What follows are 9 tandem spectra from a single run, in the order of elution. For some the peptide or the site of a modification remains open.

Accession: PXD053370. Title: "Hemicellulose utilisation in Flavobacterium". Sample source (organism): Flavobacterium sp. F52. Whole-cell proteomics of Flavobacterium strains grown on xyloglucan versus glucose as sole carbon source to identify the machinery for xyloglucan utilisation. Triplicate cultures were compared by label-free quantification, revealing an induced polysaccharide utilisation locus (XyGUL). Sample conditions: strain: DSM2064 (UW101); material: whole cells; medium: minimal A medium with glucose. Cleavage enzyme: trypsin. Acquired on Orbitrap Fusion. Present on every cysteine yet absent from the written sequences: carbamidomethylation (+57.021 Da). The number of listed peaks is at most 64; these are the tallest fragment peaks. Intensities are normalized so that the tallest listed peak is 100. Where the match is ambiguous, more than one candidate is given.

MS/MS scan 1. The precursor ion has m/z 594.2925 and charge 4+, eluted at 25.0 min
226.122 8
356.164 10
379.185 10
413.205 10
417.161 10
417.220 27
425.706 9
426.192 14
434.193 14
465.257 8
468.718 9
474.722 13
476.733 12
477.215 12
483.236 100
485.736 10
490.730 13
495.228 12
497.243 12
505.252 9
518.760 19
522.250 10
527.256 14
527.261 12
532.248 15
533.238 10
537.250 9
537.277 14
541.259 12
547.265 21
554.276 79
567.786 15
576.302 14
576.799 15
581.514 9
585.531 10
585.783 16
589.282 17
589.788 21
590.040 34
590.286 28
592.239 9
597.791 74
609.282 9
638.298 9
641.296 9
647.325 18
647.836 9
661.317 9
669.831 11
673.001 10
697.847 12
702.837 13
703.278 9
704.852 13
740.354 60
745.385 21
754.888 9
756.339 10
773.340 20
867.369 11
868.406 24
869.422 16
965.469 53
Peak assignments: 417.22 -> y3+, 554.28 -> y4+, 740.35 -> y5+, 868.41 -> y6+, 965.47 -> y7+, 483.24 -> y7++, 518.76 -> y8++, 547.27 -> y9++, 597.79 -> y10++, 647.33 -> y11++, 697.85 -> y12++, 673.00 -> y17+++, 495.23 -> b4+, 609.28 -> b5+, 756.34 -> b6+, 867.37 -> b7+, 434.19 -> b7++, 490.73 -> b8++, 541.26 -> b9++, 669.83 -> b12++, 537.25 -> y4-NH3+, 426.19 -> y6-NH3++, 474.72 -> y7-NH3++, 589.28 -> y10-NH3++, 745.39 -> y13-H2O++, 477.22 -> b4-H2O+, 592.24 -> b5-NH3+, 532.25 -> b9-H2O++, 661.32 -> b12-NH3++, 589.79 -> precursor-H2O++++, 590.04 -> precursor-NH3++++, 590.29 -> precursor-NH3++++ 13C
Best candidate: NDKHNFQ[-17.0265]LTVTGAPQWHNQR
Estimated confidence: 0.70
Neutral mass: 2373.141 Da

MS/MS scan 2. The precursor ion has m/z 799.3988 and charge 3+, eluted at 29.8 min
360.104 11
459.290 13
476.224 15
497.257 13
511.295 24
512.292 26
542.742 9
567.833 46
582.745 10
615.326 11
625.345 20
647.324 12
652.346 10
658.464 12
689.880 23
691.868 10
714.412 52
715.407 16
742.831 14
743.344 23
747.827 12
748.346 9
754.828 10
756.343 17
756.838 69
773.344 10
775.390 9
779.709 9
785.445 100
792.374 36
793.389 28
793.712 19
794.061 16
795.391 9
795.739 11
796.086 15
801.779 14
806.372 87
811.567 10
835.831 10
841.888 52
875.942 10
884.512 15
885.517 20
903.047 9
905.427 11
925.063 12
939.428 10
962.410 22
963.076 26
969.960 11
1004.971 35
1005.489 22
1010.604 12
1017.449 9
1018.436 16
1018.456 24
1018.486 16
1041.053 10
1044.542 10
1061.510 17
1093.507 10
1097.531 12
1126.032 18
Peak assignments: 459.29 -> y5+, 714.41 -> y8+, 785.45 -> y9+, 884.51 -> y10+, 511.30 -> y11++, 567.83 -> y12++, 625.35 -> y13++, 1018.49 -> y20++, 476.22 -> b4+, 1018.46 -> b9+, 756.84 -> b13++, 806.37 -> b14++, 841.89 -> b15++, 1004.97 -> b19++, 1061.51 -> b20++, 747.83 -> b13-H2O++, 793.39 -> precursor-H2O+++, 793.71 -> precursor-NH3+++, 360.10 -> int N[+0.9840]ED
Best candidate: GRFDQIGEN[+0.9840]EDLHVAPSAALAGK
Estimated confidence: 0.85
Alternative assignments: GRFDQ[+0.9840]IGENEDLHVAPSAALAGK, probability 0.05
Neutral mass: 2395.175 Da
Order not shown by the fragments: G1-F3, Q5-N9, P16-A18, A21-K23

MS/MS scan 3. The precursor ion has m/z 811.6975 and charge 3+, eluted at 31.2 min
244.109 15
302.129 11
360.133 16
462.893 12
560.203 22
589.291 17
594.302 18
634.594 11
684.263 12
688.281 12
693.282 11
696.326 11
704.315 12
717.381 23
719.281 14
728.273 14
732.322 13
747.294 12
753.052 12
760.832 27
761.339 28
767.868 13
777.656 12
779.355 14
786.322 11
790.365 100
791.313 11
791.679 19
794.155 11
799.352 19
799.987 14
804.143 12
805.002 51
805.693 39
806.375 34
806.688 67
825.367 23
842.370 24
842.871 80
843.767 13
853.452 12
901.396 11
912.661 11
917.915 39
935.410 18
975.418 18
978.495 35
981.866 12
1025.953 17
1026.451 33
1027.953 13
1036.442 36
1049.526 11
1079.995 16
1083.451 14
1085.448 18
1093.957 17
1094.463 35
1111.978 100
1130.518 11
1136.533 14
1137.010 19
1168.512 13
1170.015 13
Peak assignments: 717.38 -> y6+, 978.50 -> y8+, 1049.53 -> y9+, 767.87 -> y14++, 917.92 -> y16++, 975.42 -> y17++, 1025.95 -> y18++, 1083.45 -> y19++, 1111.98 -> y20++, 1168.51 -> y21++, 684.26 -> b13-NH3++, 719.28 -> b14-H2O++, 790.37 -> precursor-CH4SO+++, 805.69 -> precursor-H2O+++, 1026.45 -> y18++ 13C
Best candidate: PLGDTDWNGSGM[+15.9949]HANFSNEVLR
Estimated confidence: 0.90
Neutral mass: 2432.071 Da
Order not shown by the fragments: W7-N8, G9-H13, N15-F16, S17-R22

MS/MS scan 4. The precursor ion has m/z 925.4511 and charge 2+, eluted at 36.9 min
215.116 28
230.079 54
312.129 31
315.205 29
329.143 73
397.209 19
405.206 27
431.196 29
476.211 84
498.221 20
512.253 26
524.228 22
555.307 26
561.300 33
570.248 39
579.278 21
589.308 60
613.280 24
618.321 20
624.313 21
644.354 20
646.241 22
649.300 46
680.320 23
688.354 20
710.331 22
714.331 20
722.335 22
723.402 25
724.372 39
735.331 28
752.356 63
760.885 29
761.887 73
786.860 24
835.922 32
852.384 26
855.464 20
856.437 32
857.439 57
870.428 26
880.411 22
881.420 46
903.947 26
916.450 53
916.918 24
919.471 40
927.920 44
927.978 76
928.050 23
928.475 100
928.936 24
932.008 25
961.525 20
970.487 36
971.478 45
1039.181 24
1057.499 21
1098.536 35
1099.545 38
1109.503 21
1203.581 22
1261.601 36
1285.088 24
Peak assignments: 315.21 -> y3+, 644.35 -> y6+, 856.44 -> y8+, 970.49 -> y9+, 1098.54 -> y10+, 1261.60 -> y11+, 230.08 -> b2+, 329.14 -> b3+, 476.21 -> b4+, 589.31 -> b5+, 752.36 -> b6+, 880.41 -> b7+, 735.33 -> b6-NH3+, 561.30 -> a5+, 916.45 -> precursor-H2O++, 916.92 -> precursor-NH3++, 613.28 -> int PN[+0.9840]DLTA, 1099.55 -> y10+ 13C
Best candidate: DNVFLYQNPN[+0.9840]DLTAPK
Estimated confidence: 0.90
Alternative assignments: DNVFLYQN[+0.9840]PNDLTAPK, probability 0.05
Neutral mass: 1848.888 Da
Order not shown by the fragments: D1-N2, P9-N10, D11-T13, A14-K16

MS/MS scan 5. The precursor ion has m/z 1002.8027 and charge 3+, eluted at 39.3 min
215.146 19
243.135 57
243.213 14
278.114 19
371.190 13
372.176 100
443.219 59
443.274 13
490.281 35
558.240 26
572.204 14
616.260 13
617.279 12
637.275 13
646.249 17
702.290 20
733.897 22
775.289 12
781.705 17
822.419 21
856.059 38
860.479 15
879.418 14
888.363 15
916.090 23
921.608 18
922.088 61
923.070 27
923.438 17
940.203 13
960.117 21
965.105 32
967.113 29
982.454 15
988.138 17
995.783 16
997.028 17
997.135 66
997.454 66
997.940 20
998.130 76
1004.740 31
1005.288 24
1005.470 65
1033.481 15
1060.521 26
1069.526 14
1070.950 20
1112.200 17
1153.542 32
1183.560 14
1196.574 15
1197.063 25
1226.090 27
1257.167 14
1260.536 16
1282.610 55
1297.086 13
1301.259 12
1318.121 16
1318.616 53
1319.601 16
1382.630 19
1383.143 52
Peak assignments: 490.28 -> y4+, 1196.57 -> y19++, 1282.61 -> y21++, 1318.12 -> y22++, 1382.63 -> y23++, 922.09 -> y23+++, 965.11 -> y24+++, 243.14 -> b2+, 372.18 -> b3+, 443.22 -> b4+, 558.24 -> b5+, 702.29 -> b7+, 888.36 -> b8+, 997.14 -> precursor-NH3+++, 1383.14 -> y23++ 13C
Best candidate: IEEAN[+0.9840]GSWNYTFEYDKNLNNITIEK
Estimated confidence: 0.65
Neutral mass: 3005.386 Da

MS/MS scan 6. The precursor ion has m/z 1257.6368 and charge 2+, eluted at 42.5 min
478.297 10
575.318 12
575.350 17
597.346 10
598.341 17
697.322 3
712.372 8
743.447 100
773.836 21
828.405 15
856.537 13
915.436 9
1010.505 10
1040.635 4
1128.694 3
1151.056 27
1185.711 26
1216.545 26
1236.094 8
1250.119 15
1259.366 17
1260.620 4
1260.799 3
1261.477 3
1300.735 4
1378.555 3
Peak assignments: 478.30 -> y4+, 575.35 -> y5+, 743.45 -> y7+, 856.54 -> y8+, 1040.64 -> y10+, 828.41 -> b7+, 915.44 -> b8+, 1216.55 -> b10+, 597.35 -> int PAPAFL
Best candidate: TLVFN[+0.9840]HDSWDNGSAIIPAPAFLK
Estimated confidence: 0.70
Neutral mass: 2513.259 Da

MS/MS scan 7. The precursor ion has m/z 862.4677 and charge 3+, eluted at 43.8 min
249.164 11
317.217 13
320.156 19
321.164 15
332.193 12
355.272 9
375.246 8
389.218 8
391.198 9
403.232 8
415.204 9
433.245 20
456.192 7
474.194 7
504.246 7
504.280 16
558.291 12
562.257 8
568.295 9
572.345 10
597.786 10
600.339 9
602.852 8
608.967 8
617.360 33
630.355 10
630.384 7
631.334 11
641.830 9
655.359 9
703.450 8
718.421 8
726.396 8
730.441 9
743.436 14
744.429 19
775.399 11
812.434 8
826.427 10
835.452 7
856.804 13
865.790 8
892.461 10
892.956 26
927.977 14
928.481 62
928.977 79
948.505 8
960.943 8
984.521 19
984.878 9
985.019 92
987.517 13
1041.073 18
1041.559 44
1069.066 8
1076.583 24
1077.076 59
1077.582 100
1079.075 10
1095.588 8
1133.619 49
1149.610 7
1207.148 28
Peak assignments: 317.22 -> y3+, 631.33 -> y6+, 744.43 -> y7+, 892.96 -> y16++, 928.48 -> y17++, 985.02 -> y18++, 1041.56 -> y19++, 1077.08 -> y20++, 1133.62 -> y21++, 1207.15 -> y22++, 320.16 -> b3+, 433.25 -> b4+, 504.28 -> b5+, 617.36 -> b6+, 730.44 -> b7+, 1077.58 -> b20++, 1069.07 -> b20-NH3++, 856.80 -> precursor-NH3+++, 332.19 -> int AFI, 403.23 -> int AFIA, 928.98 -> y17++ 13C
Best candidate: TAFIALLAYADGEKTYIIAQN[+0.9840]GLK
Estimated confidence: 0.65
Neutral mass: 2584.381 Da

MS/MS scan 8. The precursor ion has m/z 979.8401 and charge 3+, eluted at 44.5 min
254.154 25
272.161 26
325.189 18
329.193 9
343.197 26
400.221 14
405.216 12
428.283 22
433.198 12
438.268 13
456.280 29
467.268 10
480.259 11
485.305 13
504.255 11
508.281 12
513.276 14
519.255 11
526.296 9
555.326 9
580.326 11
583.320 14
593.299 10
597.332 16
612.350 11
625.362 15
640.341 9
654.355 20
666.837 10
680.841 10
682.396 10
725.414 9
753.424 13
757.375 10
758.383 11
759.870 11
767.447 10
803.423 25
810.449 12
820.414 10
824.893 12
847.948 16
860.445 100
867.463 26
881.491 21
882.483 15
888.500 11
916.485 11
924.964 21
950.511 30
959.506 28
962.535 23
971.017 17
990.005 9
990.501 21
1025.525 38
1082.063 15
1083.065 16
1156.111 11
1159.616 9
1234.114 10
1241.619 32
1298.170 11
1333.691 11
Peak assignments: 803.42 -> y9+, 860.45 -> y10+, 480.26 -> y11++, 580.33 -> y13++, 1025.53 -> y22++, 1082.06 -> y23++, 1241.62 -> y26++, 1298.17 -> y27++, 1333.69 -> y28++, 272.16 -> b3+, 343.20 -> b4+, 456.28 -> b5+, 959.51 -> b10+, 1159.62 -> b12+, 990.01 -> b20++, 916.49 -> y20-H2O++, 254.15 -> b3-H2O+, 325.19 -> b4-H2O+, 438.27 -> b5-H2O+, 757.38 -> b8-H2O+, 924.96 -> b19-NH3++, 428.28 -> a5+, 990.50 -> b20++ 13C
Best candidate: GTIALGDFIAEATKN[+0.9840]GAFSLVGGGDSVAAVK
Estimated confidence: 0.80
Neutral mass: 2936.498 Da

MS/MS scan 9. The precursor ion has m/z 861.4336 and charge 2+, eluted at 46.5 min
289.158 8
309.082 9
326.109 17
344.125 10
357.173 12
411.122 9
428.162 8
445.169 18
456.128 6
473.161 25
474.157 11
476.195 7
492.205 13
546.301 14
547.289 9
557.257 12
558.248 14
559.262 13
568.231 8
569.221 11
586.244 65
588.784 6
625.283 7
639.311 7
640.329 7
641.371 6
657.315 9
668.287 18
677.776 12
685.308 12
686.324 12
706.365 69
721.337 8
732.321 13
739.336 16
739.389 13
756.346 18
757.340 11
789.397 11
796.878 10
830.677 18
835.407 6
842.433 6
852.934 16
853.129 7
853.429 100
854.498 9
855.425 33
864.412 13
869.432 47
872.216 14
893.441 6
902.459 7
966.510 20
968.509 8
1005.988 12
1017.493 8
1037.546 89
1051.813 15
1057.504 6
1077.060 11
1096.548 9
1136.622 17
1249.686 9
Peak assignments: 289.16 -> y2+, 706.37 -> y6+, 853.43 -> y7+, 966.51 -> y8+, 1037.55 -> y9+, 1136.62 -> y10+, 1249.69 -> y11+, 344.13 -> b3+, 473.16 -> b4+, 586.24 -> b5+, 685.31 -> b6+, 756.35 -> b7+, 869.43 -> b8+, 326.11 -> b3-H2O+, 456.13 -> b4-NH3+, 568.23 -> b5-H2O+, 569.22 -> b5-NH3+, 668.29 -> b6-NH3+, 739.34 -> b7-NH3+, 445.17 -> a4+, 558.25 -> a5+, 657.32 -> a6+, 357.17 -> int NEL
Best candidate: NN[+0.9840]NELVAIFGNFVNR
Estimated confidence: 0.60
Alternative assignments: NNN[+0.9840]ELVAIFGNFVNR, probability 0.25; N[+0.9840]NNELVAIFGNFVNR, probability 0.15
Neutral mass: 1720.853 Da